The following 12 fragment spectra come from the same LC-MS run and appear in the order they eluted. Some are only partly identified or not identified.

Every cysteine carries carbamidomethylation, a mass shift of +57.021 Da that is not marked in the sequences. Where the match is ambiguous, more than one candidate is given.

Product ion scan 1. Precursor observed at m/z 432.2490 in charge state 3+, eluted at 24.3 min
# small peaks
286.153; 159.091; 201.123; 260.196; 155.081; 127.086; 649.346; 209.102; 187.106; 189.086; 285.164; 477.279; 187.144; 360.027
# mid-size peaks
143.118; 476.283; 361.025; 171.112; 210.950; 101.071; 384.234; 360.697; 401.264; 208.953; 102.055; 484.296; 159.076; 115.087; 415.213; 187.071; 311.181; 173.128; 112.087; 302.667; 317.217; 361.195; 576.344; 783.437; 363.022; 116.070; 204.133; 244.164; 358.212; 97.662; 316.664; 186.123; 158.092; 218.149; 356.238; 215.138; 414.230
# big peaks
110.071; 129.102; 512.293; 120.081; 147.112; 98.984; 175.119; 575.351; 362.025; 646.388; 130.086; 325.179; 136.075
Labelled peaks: y1 = 175.119; y4 = 476.283; y5 = 575.351; y6 = 646.388; b3 = 285.164; b4 = 384.234; b5 = 512.293; b6 = 649.346; b6(2+) = 325.179; b7(2+) = 360.697; y1-NH3 = 158.092; y3-NH3 = 358.212; b6-NH3(2+) = 316.664; a4 = 356.238; a5 = 484.296; Q immonium = 101.071; H immonium = 110.071; R-NH3 immonium = 112.087
Top hit: RGAVQHAVTSLR
Estimated confidence: firm, 99%
Elemental formula: C54H95N21O16; Share of listed intensity explained: 40%; Cleavages seen: 7 of 11; Order not shown by the fragments: R1-A3, T9-L11

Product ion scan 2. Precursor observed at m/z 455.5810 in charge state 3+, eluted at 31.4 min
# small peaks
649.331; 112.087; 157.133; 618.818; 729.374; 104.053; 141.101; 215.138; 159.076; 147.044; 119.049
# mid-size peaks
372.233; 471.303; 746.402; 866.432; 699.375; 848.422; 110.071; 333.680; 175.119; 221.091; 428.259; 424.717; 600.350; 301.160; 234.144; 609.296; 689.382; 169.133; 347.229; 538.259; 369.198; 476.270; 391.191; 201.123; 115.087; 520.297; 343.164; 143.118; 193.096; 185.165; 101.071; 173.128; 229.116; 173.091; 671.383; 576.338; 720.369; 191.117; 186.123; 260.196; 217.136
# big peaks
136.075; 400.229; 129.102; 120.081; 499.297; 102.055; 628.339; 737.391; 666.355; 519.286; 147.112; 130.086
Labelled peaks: y1 = 147.112; y4 = 519.286; y5 = 666.355; y5(2+) = 333.680; y6 = 737.391; y6(2+) = 369.198; y7 = 866.432; b3 = 301.160; b4 = 400.229; b5 = 499.297; b6 = 628.339; b7 = 699.375; y1-H2O = 129.102; y1-NH3 = 130.086; y5-NH3 = 649.331; y6-NH3 = 720.369; y7-H2O = 848.422; y7-H2O(2+) = 424.717; a4 = 372.233; a5 = 471.303; a7 = 671.383; int. VE-CO = 201.123; int. VE = 229.116; E immonium = 102.055; R-NH3 immonium = 112.087; F immonium = 120.081
Top hit: RSGVVEAFSREK
Estimated confidence: firm, 99%
Elemental formula: C58H97N19O19; Share of listed intensity explained: 64%; Cleavages seen: 7 of 11; Order not shown by the fragments: R1-G3, S9-E11

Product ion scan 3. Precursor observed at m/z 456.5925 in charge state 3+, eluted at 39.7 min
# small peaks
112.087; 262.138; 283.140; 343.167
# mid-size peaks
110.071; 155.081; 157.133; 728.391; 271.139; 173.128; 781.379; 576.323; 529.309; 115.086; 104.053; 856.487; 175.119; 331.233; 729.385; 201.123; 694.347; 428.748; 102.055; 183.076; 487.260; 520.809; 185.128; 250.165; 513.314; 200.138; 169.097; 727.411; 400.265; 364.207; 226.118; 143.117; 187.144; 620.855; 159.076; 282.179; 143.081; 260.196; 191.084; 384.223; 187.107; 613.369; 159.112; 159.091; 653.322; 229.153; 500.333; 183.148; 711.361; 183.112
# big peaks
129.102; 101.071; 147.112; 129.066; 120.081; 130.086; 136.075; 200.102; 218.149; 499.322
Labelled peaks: y1 = 147.112; y2 = 218.149; y3 = 331.233; y5 = 499.322; y5(2+) = 250.165; y6 = 613.369; y7 = 728.391; y8 = 856.487; y8(2+) = 428.748; y10(2+) = 520.809; b2 = 129.066; b3 = 200.102; y1-H2O = 129.102; y1-NH3 = 130.086; y2-H2O = 200.138; y2-NH3 = 201.123; y7-NH3 = 711.361; y11-NH3(2+) = 576.323; a2 = 101.071; int. AA-CO = 115.086; int. AA = 143.081; int. AL-CO = 157.133; int. PA = 169.097; int. AL = 185.128; int. AAQ = 271.139; int. PAL = 282.179; int. NPA = 283.140; int. AQAL = 384.223
Top hit: GAAQALKDNPALAK
Estimated confidence: firm, 99%
Elemental formula: C59H102N18O19; Share of listed intensity explained: 61%; Cleavages seen: 10 of 13; Order not shown by the fragments: G1-A2, A5-L6, P10-A11

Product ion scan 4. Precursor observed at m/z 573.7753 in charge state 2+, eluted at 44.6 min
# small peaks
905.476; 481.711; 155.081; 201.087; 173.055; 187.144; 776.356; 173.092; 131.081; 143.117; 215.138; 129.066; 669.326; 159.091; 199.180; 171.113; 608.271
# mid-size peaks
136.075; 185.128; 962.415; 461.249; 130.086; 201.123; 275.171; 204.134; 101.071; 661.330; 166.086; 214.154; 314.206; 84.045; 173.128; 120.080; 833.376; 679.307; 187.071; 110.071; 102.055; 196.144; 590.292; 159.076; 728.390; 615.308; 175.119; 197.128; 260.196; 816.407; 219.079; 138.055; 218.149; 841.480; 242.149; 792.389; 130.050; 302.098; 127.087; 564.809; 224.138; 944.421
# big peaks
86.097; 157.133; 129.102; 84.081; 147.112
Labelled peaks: y1 = 147.112; y2 = 204.134; y3 = 275.171; y4 = 461.249; y5 = 590.292; y6 = 661.330; y7 = 776.356; y8 = 833.376; y9 = 962.415; y9(2+) = 481.711; b2 = 185.128; y1-H2O = 129.102; y1-NH3 = 130.086; a2 = 157.133; int. AG-CO = 101.071; int. AG = 129.066; int. EG-CO = 159.076; int. GD = 173.055; int. AE-CO = 173.092; int. EG = 187.071; int. AE = 201.087; int. EGD = 302.098; E-H2O immonium = 84.045; K-NH3 immonium = 84.081; L/I immonium = 86.097; E immonium = 102.055; W immonium = 159.091
Top hit: ALEGDAEWAGK
Estimated confidence: firm, 99%
Elemental formula: C50H75N13O18; Share of listed intensity explained: 64%; Cleavages seen: 9 of 10; Order not shown by the fragments: A1-L2

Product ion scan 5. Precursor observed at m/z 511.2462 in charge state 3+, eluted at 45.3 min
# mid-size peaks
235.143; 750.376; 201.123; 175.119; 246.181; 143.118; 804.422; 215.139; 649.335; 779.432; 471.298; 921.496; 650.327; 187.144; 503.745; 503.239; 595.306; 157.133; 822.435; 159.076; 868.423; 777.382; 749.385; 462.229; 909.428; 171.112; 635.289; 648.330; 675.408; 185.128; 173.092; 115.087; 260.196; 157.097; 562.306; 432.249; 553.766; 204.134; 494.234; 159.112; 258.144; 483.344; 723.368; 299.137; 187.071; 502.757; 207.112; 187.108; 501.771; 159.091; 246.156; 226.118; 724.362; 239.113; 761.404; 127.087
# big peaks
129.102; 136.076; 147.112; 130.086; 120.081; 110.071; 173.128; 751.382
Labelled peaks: y1 = 147.112; y2 = 260.196; y3(2+) = 159.112; y8 = 868.423; y9(2+) = 503.239; y10(2+) = 553.766; y1-H2O = 129.102; y1-NH3 = 130.086; y8-CH4SO = 804.422; y9-H2O(2+) = 494.234; a2 = 235.143; H immonium = 110.071; Y immonium = 136.076
Top hit: VYYTHSM[Oxidation]YPGGLK
Estimated confidence: firm, 99%
Elemental formula: C71H102N16O20S; Share of listed intensity explained: 44%; Cleavages seen: 6 of 12; Order not shown by the fragments: V1-Y3, S6-G10

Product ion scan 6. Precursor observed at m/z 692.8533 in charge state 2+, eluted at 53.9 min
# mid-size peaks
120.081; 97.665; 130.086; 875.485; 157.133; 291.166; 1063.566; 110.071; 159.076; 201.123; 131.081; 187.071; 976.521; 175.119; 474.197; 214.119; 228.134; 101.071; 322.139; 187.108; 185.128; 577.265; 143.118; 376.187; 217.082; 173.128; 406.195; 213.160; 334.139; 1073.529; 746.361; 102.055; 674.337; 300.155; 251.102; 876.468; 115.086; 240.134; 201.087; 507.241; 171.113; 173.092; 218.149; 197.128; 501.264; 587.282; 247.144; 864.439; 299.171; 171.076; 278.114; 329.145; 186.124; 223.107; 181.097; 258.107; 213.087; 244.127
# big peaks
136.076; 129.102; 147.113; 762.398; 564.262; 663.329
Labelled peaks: y1 = 147.113; y3 = 291.166; y4 = 406.195; y5 = 507.241; y6 = 564.262; y7 = 663.329; y8 = 762.398; y9 = 875.485; y10 = 976.521; y11 = 1063.566; b2 = 159.076; b3 = 322.139; y1-H2O = 129.102; y1-NH3 = 130.086; a2 = 131.081; int. IV = 213.160; int. TD = 217.082; int. YS-CO = 223.107; int. YS = 251.102; Y immonium = 136.076
Top hit: SAYSTIVVGTDGSK
Estimated confidence: firm, 99%
Elemental formula: C59H97N15O23; Share of listed intensity explained: 56%; Cleavages seen: 11 of 13; Order not shown by the fragments: S1-A2, G12-S13

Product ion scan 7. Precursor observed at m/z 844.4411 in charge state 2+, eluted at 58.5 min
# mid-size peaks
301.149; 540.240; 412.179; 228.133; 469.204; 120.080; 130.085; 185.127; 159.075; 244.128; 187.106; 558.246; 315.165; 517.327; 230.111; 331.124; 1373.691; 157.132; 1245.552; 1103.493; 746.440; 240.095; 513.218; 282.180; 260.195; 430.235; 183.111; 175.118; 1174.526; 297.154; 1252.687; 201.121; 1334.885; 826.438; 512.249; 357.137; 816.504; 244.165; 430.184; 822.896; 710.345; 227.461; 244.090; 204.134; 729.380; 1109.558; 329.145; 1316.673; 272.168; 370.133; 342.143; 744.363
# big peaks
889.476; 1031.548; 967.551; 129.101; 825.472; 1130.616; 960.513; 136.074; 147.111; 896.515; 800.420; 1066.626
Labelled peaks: y1 = 147.111; y2 = 260.195; y5 = 517.327; y8 = 889.476; y9 = 960.513; y10 = 1031.548; y11 = 1130.616; y13 = 1316.673; y14 = 1373.691; b3 = 228.133; b4 = 315.165; b7 = 558.246; y1-H2O = 129.101; y1-NH3 = 130.085; y8-CH4SO = 825.472; y9-CH4SO = 896.515; y10-CH4SO = 967.551; y13-CH4SO = 1252.687; b4-H2O = 297.154; b6-H2O = 469.204; b7-H2O = 540.240; b9-H2O = 710.345; int. GT = 159.075; int. TV-H2O = 183.111; int. VS = 187.106; int. TV = 201.121; int. GDA = 244.090; int. GVS = 244.128; int. GVSG = 301.149; int. SGDA = 331.124
Top hit: AGVSGDAVAAPM[Oxidation]QGTVIK
Estimated confidence: firm, 99%
Elemental formula: C71H122N20O25S; Share of listed intensity explained: 64%; Cleavages seen: 10 of 17; Order not shown by the fragments: A1-V3, D6-A7, P11-Q13, G14-V16

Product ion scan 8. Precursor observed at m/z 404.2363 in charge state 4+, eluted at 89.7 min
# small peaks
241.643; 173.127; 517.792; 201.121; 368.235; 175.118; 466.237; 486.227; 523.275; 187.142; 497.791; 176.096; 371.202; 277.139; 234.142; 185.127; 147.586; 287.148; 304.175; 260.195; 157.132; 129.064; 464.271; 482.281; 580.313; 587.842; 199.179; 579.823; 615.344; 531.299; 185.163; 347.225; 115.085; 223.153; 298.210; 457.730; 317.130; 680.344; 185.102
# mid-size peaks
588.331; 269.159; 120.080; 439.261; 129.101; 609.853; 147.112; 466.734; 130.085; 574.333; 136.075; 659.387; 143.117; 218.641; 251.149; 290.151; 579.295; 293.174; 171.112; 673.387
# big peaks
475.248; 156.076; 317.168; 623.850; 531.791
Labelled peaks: y1 = 156.076; y2 = 269.159; y4 = 439.261; b2(2+) = 147.586; b3(2+) = 176.096; b4 = 464.271; b5 = 579.295; b5(2+) = 290.151; b8(2+) = 475.248; b8(3+) = 317.168; b9(2+) = 531.791; b10(2+) = 588.331; b11(2+) = 623.850; b12(2+) = 673.387; y2-H2O = 251.149; b2-NH3 = 277.139; b8-NH3(2+) = 466.734; b9-NH3(2+) = 523.275; b10-NH3(2+) = 579.823; int. GI-CO = 143.117; int. LA-CO = 157.132; int. GI = 171.112; int. LA = 185.127; int. LLA = 298.210; int. DRV = 371.202; int. DRVD = 486.227
Top hit: HRGIDRVDLLAVLH
Estimated confidence: firm, 99%
Elemental formula: C71H120N24O19; Share of listed intensity explained: 71%; Cleavages seen: 10 of 13; Order not shown by the fragments: H1-R2, R6-D8

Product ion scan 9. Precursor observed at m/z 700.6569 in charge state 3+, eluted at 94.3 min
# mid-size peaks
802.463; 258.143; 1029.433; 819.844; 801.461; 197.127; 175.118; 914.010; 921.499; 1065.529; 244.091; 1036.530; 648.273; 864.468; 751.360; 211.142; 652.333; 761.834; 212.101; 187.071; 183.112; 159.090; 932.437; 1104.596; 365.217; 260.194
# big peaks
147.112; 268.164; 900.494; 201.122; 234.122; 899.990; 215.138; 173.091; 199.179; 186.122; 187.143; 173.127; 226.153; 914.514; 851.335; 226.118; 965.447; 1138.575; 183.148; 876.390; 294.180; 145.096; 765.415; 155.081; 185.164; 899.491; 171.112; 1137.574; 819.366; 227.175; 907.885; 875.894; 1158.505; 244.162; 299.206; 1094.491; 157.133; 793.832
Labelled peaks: y1 = 147.112; y2 = 294.180; y3 = 365.217; y3(2+) = 183.112; y10 = 1158.505; y11(2+) = 648.273; y14(2+) = 793.832; y16(2+) = 907.885; b2 = 173.091; y7-CH4SO = 751.360; y9-CH4SO = 965.447; y10-CH4SO = 1094.491; y16-CH4SO(2+) = 875.894; b2-H2O = 155.081; b3-H2O = 268.164; a2 = 145.096; int. DGA = 244.091; y16-CH4SO(2+)+i = 876.390
Top hit: ATLIDGAYHEVDSSEM[Oxidation]AFK
Estimated confidence: tentative, 45%
Other candidates: ATLLDGAYHEVDSSEM[Oxidation]AFK [tentative, 45%]
The I/L forms fit the peaks equally well.

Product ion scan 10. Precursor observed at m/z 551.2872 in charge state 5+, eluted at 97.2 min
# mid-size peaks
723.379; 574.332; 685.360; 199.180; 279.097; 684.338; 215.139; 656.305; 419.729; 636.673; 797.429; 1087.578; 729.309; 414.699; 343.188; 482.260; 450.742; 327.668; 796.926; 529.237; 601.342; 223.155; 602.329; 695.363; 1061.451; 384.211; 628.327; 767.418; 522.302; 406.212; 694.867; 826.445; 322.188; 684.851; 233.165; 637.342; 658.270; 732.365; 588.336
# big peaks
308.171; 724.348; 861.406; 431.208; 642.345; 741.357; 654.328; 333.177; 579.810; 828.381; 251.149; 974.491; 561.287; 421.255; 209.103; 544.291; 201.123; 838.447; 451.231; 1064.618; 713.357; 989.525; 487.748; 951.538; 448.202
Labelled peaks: y3 = 333.177; y4 = 448.202; y5 = 561.287; y6 = 724.348; y7 = 861.406; y7(2+) = 431.208; y8 = 974.491; y8(2+) = 487.748; y9 = 1087.578; y9(2+) = 544.291; y10(2+) = 579.810; y17(3+) = 642.345; b3 = 308.171; b4 = 421.255; b6 = 713.357; b7 = 828.381; b7(2+) = 414.699; b12(2+) = 684.338; b13(2+) = 741.357; a6 = 685.360; int. AH = 209.103; int. HI-CO = 223.155; int. HI = 251.149; int. YD = 279.097; int. AHI = 322.188; int. AHIE = 451.231; int. HYID = 529.237; int. PNRTAN = 654.328
Top hit: VAHIEYDPNRTANIALLHYIDGEK
Estimated confidence: firm, 99%
Elemental formula: C123H190N34O38; Share of listed intensity explained: 63%; Cleavages seen: 14 of 23; Order not shown by the fragments: V1-H3, E5-Y6, P8-A12, G22-K24

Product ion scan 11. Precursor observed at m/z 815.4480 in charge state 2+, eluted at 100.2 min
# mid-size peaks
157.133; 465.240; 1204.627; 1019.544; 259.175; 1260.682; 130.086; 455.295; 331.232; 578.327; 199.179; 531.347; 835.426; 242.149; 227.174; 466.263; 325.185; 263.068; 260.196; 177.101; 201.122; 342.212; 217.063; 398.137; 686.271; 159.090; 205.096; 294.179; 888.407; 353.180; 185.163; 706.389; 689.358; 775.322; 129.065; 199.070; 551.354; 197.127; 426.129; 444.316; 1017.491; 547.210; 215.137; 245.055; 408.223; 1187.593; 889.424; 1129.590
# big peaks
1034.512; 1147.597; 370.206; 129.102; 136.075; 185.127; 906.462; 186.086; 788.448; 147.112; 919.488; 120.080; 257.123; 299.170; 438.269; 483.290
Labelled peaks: y1 = 147.112; y2 = 260.196; y3 = 331.232; y4 = 444.316; y5 = 531.347; y8 = 788.448; y9 = 919.488; y10 = 1034.512; y11 = 1147.597; y12 = 1260.682; b2 = 185.127; b3 = 242.149; b4 = 370.206; b5 = 483.290; y1-H2O = 129.102; y1-NH3 = 130.086; y10-NH3 = 1017.491; y11-H2O = 1129.590; b4-NH3 = 353.180; b5-NH3 = 466.263; a2 = 157.133; a4 = 342.212; a5 = 455.295; int. AG = 129.065; int. GQ = 186.086; int. LI-CO = 199.179; int. SI = 201.122; int. LI = 227.174; int. AGQ = 257.123; int. GQL = 299.170
Top hit: LAGQLIDMGAESIALK
Estimated confidence: firm, 99%
Elemental formula: C71H124N18O23S; Share of listed intensity explained: 62%; Cleavages seen: 12 of 15; Order not shown by the fragments: L1-A2, G9-E11

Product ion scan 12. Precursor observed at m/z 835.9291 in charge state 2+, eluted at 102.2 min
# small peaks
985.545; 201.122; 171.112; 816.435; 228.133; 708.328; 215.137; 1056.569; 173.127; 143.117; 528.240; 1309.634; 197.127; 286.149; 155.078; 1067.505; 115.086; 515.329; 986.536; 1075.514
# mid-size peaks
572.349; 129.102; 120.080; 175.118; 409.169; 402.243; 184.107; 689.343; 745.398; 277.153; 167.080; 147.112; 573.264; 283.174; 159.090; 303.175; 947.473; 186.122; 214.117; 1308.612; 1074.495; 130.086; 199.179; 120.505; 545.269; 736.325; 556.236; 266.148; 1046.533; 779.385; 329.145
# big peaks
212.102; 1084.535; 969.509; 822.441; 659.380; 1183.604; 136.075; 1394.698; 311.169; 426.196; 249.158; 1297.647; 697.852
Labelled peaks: y1 = 175.118; y2 = 303.175; y3 = 402.243; y4 = 515.329; y5 = 572.349; y6 = 659.380; y7 = 822.441; y8 = 969.509; y9 = 1084.535; y10 = 1183.604; y11 = 1297.647; y12 = 1394.698; y12(2+) = 697.852; y13(2+) = 779.385; b2 = 277.153; y2-NH3 = 286.149; y9-NH3 = 1067.505; y12-NH3(2+) = 689.343; a2 = 249.158; int. GI-CO = 143.117; int. GI = 171.112; int. PN-CO = 184.107; int. NV-CO = 186.122; int. PN = 212.102; int. NV = 214.117; int. VQ = 228.133; int. PNV = 311.169; int. NVD = 329.145; int. PNVD = 426.196; int. PNVDF = 573.264; int. PNVDFY = 736.325; F immonium = 120.080; Y immonium = 136.075
Top hit: LYPNVDFYSGIVQR
Estimated confidence: firm, 99%
Elemental formula: C78H115N19O22; Share of listed intensity explained: 82%; Cleavages seen: 13 of 13; Order not shown by the fragments: none

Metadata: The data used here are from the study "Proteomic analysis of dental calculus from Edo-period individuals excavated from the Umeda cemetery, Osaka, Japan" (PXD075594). Palaeoproteomic analysis of dental calculus from premodern commoners buried in an urban cemetery, used to identify dietary proteins and assess the accessibility of food items. Calculus from each individual was extracted separately, and EDTA and pellet fractions were analysed by LC-MS/MS alongside bone collagen stable isotope analysis. Calculus (<10 mg) decalcified with EDTA (Tryps-IN protocol); EDTA supernatant and washed pellet fractions digested with trypsin and Lys-C, C18 StageTip cleanup; LC-MS/MS on Orbitrap Q Exactive Plus. Recorded for this sample: organism: Homo sapiens; material: dental calculus (archaeological). Cleaved with trypsin. Run on Q Exactive Plus, fragmented with HCD.